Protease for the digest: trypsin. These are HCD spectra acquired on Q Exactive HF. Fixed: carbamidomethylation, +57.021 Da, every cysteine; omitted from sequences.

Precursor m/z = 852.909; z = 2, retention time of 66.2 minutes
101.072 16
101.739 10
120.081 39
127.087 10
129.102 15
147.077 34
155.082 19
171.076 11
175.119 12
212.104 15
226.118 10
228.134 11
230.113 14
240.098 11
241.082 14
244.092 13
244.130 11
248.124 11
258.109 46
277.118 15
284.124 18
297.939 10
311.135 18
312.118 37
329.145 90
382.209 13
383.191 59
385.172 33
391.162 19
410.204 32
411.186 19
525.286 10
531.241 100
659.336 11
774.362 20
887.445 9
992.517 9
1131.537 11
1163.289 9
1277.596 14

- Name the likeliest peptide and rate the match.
  QEAVFENLDKPGETQ
Posterior probability: 0.99

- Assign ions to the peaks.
  a1 = 101.072; imm(F) = 120.081; int PG-CO = 127.087; y1 = 147.077; int PG = 155.082; int NL = 228.134; a2 = 230.113; b2-H2O = 240.098; b2-NH3 = 241.082; int EN = 244.092; int DK = 244.130; y2 = 248.124; b2 = 258.109; int FE = 277.118; int PGE = 284.124; b3-H2O = 311.135; b3-NH3 = 312.118; b3 = 329.145; int PGET = 385.172; int FEN = 391.162; b4-H2O = 410.204; b4-NH3 = 411.186; y5 = 531.241; y6 = 659.336; y7 = 774.362; y8 = 887.445; y11 = 1277.596